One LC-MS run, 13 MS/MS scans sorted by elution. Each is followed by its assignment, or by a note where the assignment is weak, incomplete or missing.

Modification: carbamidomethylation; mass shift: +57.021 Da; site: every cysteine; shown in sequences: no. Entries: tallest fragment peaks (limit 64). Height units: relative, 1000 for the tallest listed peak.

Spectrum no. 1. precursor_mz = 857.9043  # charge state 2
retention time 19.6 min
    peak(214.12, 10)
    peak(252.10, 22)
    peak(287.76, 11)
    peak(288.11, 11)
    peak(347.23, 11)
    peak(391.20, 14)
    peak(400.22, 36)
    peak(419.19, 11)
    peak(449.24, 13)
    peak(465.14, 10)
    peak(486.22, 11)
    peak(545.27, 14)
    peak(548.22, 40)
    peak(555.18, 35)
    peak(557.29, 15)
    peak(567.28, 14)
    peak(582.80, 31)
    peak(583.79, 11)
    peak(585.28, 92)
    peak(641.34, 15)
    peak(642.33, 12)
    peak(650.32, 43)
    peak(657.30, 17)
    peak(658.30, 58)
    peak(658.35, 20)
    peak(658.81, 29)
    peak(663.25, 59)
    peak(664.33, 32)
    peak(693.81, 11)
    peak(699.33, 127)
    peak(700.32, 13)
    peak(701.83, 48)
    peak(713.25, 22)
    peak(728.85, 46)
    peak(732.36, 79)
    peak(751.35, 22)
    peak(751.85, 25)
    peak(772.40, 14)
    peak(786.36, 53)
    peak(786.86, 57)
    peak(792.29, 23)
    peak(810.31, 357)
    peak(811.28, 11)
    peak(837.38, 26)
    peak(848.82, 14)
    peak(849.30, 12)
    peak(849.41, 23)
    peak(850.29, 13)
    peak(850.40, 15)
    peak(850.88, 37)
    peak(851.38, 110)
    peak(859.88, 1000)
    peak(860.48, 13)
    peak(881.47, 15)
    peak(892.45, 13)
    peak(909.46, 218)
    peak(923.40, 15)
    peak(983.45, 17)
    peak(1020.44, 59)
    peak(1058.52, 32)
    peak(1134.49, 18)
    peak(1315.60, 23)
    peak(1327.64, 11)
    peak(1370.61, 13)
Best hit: VNVSPCPTQPCQLSK (confidence 50%)
Peak assignments:
mz,ion
214.12,b2
347.23,y3
400.22,b4
657.30,b6
658.30,y11++
701.83,y12++
732.36,y6
751.35,y13++
751.85,y13++ isotope
837.38,b8-H2O
849.41,precursor-NH3++
983.45,b9
1058.52,y9
1315.60,y11

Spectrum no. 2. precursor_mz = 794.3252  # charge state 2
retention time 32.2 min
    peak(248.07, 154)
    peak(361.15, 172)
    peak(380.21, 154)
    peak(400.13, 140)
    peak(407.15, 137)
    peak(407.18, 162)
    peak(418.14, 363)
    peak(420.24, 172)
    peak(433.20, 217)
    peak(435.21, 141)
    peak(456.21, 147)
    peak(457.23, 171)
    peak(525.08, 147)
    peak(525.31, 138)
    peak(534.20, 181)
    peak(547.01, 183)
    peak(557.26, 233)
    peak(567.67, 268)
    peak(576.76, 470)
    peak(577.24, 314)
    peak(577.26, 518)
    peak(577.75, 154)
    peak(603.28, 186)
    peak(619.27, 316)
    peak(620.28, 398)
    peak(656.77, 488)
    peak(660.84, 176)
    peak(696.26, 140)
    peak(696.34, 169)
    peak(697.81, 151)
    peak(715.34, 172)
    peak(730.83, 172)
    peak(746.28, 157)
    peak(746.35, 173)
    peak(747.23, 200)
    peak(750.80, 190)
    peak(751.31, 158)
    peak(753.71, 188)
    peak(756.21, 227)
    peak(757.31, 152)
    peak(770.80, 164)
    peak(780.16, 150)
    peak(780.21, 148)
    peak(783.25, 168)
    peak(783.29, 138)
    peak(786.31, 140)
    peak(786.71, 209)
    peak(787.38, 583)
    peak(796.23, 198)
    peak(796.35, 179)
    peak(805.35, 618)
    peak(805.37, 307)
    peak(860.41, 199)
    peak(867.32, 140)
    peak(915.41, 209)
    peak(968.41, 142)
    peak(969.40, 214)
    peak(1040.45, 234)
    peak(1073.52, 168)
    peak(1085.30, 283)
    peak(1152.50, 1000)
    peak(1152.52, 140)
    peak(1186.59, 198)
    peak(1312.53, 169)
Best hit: STSCPSYWWNGDK (confidence 75%)
Peak assignments:
mz,ion
418.14,b4-H2O
433.20,y4
576.76,y9++
577.26,y9++ isotope
619.27,y5
656.77,y10++
750.80,y12++
783.29,b7
805.37,y6
968.41,y7
1152.52,y9
1312.53,y10

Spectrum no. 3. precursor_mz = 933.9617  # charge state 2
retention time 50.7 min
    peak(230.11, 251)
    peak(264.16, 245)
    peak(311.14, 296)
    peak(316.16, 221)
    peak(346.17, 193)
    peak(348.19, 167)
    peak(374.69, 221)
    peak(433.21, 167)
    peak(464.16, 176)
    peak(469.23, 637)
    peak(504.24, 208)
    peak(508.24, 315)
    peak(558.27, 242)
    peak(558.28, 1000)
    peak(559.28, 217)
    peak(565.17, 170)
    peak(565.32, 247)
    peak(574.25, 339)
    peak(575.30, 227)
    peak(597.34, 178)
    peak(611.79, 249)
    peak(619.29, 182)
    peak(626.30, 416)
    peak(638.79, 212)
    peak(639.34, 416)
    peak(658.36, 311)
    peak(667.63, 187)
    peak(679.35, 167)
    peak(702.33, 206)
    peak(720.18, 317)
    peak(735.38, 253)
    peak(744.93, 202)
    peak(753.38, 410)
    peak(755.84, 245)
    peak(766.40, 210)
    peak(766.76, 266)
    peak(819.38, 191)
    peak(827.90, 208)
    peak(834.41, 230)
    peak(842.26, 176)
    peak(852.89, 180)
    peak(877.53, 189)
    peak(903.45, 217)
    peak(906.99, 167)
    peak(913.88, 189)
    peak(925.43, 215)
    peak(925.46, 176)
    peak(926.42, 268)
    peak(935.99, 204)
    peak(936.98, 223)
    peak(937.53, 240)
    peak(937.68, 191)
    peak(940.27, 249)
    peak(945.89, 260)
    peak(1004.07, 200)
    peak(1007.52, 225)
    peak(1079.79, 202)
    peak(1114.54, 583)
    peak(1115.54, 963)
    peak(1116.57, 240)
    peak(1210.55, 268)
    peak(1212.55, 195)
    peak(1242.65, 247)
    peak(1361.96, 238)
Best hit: VTYFNKPDIDAWELR (confidence 30%)
Peak assignments:
mz,ion
735.38,b6-H2O
753.38,b6
925.46,precursor-NH3++
1114.54,y9
1242.65,y10

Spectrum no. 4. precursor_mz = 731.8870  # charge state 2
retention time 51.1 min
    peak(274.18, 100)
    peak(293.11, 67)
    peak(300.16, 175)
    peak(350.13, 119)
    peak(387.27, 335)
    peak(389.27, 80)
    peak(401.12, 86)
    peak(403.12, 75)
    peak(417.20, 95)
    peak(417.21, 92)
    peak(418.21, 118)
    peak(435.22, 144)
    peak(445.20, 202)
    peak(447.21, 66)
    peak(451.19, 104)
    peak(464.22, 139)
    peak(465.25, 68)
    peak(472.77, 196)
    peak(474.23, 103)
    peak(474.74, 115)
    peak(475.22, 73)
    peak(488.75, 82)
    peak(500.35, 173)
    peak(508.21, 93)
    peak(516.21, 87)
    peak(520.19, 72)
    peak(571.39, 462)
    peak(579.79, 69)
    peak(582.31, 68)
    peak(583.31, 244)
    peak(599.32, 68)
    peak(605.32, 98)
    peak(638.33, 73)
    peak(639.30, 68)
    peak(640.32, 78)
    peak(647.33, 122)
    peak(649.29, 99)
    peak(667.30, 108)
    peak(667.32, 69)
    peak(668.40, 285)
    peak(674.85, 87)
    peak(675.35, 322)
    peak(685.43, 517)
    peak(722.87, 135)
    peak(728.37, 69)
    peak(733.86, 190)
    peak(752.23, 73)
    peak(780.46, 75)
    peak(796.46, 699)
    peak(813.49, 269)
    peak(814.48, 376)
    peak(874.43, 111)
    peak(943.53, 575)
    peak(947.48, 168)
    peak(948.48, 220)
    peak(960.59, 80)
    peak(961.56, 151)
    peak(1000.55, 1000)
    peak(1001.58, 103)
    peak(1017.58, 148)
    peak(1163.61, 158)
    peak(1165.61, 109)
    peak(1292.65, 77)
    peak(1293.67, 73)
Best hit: LGEYGFQ(-nh3)NAILVR (confidence 20%); else LGEYGFQ(-nh3)NALIVR (confidence 20%)
I/L variants: identical fragment masses.
Peak assignments for the first candidate:
mz,ion
274.18,y2
293.11,int. EY
300.16,b3
350.13,int. GEY
387.27,y3
445.20,b4-H2O
500.35,y4
571.39,y5
582.31,y10++
649.29,b6-H2O
667.30,b6
668.40,y6-NH3
675.35,y12++
685.43,y6
722.87,precursor-H2O++
796.46,y7
943.53,y8
1000.55,y9
1163.61,y10
1292.65,y11

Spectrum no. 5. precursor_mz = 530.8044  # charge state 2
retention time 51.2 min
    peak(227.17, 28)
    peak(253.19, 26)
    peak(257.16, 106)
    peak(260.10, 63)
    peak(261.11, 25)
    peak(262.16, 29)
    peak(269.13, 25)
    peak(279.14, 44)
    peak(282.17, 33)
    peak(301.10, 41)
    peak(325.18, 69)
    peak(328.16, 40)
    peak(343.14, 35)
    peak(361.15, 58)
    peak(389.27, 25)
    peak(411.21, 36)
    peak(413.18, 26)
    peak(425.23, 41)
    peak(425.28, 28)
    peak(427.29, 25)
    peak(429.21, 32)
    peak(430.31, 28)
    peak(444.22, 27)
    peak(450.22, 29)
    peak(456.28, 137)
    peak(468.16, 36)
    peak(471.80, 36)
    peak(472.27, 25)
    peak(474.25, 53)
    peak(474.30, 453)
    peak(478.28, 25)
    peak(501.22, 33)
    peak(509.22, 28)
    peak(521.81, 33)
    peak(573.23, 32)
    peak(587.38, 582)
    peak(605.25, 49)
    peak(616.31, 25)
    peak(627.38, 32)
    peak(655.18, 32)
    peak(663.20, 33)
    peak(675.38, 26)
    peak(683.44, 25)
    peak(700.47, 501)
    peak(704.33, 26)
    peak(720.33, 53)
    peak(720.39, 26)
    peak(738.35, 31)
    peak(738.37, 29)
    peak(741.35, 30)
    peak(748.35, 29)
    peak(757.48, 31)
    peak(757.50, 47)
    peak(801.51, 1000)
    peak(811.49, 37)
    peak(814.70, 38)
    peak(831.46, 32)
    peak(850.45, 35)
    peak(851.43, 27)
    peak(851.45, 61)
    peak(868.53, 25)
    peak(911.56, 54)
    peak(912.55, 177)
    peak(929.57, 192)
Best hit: MQTLLSLVR (confidence 99%)
Peak assignments:
mz,ion
227.17,int. LL
257.16,y2-NH3
260.10,b2
343.14,b3-H2O
361.15,b3
427.29,int. LLSL
456.28,y8-H2O++
474.30,y4
587.38,y5
683.44,y6-NH3
700.47,y6
801.51,y7
911.56,y8-H2O
912.55,y8-NH3
929.57,y8

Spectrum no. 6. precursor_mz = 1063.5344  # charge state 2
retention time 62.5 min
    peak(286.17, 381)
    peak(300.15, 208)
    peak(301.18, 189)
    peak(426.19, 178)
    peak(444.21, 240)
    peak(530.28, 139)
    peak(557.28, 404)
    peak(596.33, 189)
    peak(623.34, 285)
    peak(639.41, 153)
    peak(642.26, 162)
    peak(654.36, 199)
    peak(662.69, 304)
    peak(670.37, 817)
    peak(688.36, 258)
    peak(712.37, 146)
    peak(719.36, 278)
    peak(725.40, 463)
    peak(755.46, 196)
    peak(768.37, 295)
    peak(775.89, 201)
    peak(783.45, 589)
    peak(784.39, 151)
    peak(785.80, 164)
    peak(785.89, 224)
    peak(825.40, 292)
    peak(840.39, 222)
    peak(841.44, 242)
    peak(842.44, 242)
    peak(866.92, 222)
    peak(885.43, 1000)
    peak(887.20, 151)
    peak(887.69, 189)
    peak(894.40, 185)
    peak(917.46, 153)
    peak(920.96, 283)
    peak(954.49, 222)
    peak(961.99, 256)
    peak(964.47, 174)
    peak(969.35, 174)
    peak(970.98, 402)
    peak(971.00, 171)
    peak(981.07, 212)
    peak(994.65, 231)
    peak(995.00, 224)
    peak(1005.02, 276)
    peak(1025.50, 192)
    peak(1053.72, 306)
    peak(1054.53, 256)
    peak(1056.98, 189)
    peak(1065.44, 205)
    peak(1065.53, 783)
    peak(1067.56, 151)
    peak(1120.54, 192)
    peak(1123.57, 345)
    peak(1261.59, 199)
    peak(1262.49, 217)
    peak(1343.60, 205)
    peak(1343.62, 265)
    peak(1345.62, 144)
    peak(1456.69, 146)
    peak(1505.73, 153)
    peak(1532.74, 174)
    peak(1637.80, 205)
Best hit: no reliable match

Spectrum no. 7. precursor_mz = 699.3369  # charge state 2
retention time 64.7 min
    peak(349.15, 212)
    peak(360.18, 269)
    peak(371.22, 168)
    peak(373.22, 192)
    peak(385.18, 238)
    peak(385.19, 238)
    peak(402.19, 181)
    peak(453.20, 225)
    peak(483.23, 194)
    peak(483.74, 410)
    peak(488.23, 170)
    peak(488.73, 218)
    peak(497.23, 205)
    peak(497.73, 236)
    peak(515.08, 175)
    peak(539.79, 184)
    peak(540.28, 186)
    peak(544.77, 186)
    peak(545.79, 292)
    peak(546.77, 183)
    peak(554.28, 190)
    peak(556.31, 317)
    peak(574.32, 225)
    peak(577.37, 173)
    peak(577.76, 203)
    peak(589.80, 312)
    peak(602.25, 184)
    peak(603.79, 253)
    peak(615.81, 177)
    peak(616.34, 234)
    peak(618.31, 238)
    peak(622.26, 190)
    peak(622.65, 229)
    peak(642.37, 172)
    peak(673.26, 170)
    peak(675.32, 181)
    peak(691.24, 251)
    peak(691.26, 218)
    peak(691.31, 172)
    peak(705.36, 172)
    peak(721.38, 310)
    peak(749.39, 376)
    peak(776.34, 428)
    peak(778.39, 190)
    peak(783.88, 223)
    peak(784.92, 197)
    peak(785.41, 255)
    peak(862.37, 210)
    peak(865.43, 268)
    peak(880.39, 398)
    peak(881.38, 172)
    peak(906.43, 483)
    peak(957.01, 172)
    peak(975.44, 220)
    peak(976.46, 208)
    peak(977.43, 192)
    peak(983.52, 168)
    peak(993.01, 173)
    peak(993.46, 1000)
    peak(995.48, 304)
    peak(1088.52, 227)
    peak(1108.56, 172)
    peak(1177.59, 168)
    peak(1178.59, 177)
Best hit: LPYVTMGSGSLAAM (confidence 70%)
Peak assignments:
mz,ion
556.31,b5-H2O
574.32,b5
675.32,y8-H2O
705.36,b6
906.43,b9
975.44,b10-H2O
993.46,b10
1088.52,b11-H2O
1177.59,b12
1178.59,b12 isotope

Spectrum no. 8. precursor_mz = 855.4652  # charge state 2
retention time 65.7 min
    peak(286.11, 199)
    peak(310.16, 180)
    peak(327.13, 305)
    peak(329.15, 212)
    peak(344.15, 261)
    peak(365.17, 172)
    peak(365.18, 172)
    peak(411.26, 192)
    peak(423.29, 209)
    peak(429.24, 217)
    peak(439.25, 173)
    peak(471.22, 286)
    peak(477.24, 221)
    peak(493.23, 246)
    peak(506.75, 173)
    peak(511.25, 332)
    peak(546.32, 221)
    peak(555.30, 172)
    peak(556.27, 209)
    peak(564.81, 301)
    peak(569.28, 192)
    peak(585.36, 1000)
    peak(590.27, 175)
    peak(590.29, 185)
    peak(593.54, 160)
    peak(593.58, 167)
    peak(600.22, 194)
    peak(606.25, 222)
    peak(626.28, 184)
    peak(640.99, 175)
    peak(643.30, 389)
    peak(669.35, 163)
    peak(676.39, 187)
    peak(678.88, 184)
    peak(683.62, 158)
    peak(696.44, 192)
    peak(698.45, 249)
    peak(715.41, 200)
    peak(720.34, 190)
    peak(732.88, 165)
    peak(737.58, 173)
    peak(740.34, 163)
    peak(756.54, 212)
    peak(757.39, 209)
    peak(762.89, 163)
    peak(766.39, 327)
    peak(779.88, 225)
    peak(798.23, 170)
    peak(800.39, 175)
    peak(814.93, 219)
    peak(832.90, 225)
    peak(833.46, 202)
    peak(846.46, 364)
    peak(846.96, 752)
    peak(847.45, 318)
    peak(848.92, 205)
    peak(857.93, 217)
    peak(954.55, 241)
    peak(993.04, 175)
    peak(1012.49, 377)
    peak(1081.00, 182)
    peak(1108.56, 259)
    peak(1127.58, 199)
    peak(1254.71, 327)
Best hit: QSQLADLQQLPDILK (confidence 55%)
Peak assignments:
mz,ion
327.13,b3-NH3
511.25,b5-NH3
585.36,y5
626.28,b6-NH3
643.30,b6
698.45,y6
846.46,precursor-H2O++
846.96,precursor-NH3++
954.55,y8
1108.56,b10-NH3

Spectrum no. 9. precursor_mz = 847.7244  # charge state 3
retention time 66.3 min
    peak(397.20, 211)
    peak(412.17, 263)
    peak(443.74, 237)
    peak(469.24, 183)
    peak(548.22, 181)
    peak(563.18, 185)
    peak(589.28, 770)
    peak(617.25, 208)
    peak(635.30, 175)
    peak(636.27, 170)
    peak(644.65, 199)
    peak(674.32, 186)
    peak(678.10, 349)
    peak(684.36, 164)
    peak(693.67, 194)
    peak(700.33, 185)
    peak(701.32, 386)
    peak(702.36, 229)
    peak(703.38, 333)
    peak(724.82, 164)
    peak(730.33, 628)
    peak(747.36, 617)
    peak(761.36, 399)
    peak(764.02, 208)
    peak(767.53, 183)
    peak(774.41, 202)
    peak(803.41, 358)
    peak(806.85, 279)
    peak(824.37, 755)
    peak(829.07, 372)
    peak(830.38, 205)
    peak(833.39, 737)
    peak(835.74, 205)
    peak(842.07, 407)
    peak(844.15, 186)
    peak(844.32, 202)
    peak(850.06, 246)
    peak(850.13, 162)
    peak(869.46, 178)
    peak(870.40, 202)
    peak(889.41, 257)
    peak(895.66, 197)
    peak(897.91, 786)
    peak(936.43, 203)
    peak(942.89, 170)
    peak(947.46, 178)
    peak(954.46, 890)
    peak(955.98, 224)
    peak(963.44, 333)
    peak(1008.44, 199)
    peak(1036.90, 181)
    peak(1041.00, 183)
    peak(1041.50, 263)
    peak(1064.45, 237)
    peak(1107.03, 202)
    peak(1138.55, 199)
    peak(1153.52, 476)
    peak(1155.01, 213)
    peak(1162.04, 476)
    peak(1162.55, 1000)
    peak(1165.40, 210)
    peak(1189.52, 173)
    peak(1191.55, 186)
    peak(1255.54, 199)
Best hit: AFDEK(carb)LFTFHADICTLPDTEK (confidence 90%)
Peak assignments:
mz,ion
589.28,y5
617.25,b5-NH3
700.33,y12++
702.36,y6
724.82,b12-NH3++
730.33,b6-NH3
747.36,b6
803.41,y7
824.37,y14++
889.41,y15-NH3++
897.91,y15++
954.46,y16++
963.44,y8
1153.52,y19-NH3++
1162.04,y19++
1162.55,y19++ isotope
1189.52,b20-NH3++
1191.55,y10

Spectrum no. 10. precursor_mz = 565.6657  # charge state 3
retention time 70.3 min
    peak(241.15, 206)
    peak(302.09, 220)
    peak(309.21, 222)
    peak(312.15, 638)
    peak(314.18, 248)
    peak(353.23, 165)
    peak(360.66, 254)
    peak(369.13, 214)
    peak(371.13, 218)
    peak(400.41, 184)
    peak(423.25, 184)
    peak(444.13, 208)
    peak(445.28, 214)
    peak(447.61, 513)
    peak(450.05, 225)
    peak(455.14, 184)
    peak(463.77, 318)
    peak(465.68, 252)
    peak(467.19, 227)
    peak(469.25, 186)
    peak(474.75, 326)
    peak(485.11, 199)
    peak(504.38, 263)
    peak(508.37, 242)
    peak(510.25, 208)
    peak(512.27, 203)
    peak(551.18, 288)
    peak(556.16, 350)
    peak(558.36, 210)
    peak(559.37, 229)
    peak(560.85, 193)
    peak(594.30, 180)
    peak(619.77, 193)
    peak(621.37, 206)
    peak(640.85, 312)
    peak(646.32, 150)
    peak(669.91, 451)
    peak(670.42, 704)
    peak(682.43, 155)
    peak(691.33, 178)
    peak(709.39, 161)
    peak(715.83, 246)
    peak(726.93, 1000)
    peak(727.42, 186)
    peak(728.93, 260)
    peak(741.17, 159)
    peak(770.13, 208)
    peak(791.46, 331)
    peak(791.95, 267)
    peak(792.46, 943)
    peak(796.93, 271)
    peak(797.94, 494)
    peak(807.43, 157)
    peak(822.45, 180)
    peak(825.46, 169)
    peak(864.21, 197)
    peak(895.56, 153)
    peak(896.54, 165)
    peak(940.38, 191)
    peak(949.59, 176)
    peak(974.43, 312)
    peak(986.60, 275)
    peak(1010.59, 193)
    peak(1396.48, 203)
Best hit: LENPVRPFLAILGGAK (confidence 75%)
Peak assignments:
mz,ion
314.18,y4-H2O
445.28,y5
558.36,y6
669.91,y13++
670.42,y13++ isotope
709.39,b6
726.93,y14++
791.46,y15++
986.60,y10

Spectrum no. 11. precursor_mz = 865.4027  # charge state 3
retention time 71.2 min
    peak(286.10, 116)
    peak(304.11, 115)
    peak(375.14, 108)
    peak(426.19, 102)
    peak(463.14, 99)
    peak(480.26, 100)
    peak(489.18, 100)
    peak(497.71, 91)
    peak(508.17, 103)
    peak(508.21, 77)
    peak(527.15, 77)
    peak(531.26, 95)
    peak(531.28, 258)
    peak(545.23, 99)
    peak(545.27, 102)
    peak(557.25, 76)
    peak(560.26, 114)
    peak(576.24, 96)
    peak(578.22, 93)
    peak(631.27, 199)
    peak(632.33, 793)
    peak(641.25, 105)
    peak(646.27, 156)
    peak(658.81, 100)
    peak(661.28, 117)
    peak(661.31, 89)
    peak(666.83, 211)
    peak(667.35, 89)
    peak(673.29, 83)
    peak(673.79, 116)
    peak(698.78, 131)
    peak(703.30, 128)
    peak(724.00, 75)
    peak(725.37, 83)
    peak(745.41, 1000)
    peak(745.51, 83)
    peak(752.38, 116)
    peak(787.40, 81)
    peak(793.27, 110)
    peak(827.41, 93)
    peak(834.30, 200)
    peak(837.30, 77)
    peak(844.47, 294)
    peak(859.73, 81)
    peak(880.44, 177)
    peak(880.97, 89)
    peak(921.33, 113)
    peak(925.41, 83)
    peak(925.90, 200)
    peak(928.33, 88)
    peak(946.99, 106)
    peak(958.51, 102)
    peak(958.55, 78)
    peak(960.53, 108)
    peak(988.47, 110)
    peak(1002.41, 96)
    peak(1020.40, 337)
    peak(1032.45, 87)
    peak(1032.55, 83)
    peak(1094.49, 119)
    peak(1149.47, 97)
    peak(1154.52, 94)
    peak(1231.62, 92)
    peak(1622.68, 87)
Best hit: LNEDMACSVAGITSDANVLTNELR picked at isotope +1 (confidence 90%)
Peak assignments:
mz,ion
304.11,int. TSD
375.14,int. TSDA
531.28,y4
632.33,y5
666.83,y12++
745.41,y6
787.40,y15++
834.30,b7
844.47,y7
921.33,b8
958.51,y8
1020.40,b9
1231.62,y11

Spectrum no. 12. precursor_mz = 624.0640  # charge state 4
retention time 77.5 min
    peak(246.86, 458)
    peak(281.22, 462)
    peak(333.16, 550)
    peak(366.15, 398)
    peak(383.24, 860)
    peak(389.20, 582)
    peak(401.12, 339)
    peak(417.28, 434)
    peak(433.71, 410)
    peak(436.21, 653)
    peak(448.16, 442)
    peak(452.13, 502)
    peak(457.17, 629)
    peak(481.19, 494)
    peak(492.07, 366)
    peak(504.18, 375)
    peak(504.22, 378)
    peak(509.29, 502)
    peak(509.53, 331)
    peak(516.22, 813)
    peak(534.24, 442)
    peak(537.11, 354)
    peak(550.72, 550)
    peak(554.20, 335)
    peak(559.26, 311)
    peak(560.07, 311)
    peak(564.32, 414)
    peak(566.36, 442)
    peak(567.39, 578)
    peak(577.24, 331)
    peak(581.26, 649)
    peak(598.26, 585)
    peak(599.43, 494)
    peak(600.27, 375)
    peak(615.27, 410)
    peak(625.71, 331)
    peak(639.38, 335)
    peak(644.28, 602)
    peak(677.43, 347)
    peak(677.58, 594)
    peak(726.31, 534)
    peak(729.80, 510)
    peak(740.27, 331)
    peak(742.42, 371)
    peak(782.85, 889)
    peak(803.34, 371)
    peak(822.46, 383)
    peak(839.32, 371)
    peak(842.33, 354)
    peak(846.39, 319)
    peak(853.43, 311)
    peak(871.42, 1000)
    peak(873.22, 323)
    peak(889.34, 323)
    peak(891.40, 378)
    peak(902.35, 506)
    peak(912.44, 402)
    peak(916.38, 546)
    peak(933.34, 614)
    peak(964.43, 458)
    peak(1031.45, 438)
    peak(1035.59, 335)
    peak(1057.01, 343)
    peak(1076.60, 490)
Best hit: GLVLIAFSQYLQQCPFDEHVK picked at isotope +1 (confidence 55%)
Peak assignments:
mz,ion
383.24,y3
436.21,y7++
846.39,y13++
871.42,y7
1031.45,y8

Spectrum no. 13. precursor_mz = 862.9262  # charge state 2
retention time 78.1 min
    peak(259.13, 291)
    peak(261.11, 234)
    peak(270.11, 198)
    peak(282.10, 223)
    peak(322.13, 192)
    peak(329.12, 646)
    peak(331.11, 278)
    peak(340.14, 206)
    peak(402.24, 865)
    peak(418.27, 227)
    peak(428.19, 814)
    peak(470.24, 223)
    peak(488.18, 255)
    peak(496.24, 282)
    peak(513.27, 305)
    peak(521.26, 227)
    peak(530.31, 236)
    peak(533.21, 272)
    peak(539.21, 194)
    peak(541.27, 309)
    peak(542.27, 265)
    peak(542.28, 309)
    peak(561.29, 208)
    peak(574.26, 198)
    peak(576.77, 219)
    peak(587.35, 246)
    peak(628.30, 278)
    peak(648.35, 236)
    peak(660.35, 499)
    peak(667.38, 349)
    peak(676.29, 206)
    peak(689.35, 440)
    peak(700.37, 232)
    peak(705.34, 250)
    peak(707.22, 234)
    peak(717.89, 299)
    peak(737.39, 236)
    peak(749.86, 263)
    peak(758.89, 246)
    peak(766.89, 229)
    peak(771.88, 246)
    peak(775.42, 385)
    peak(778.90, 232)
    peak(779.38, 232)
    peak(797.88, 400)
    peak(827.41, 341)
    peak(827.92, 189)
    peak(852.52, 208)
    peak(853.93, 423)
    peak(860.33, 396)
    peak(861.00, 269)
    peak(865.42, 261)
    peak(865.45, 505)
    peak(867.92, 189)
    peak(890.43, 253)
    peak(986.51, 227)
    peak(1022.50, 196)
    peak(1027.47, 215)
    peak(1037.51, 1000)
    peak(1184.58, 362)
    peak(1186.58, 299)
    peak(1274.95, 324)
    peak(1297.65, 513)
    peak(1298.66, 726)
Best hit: APCVLFFDELDSIAK (confidence 99%)
Peak assignments:
mz,ion
329.12,b3
418.27,y4
428.19,b4
470.24,int. PCVL
541.27,b5
775.42,y7
827.41,y14++
853.93,precursor-H2O++
890.43,y8
1037.51,y9
1184.58,y10
1297.65,y11
1298.66,y11 isotope

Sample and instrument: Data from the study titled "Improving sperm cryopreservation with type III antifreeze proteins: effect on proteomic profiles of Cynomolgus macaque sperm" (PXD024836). Peptides were generated by digestion with trypsin. The instrument in this experiment was timsTOF Pro.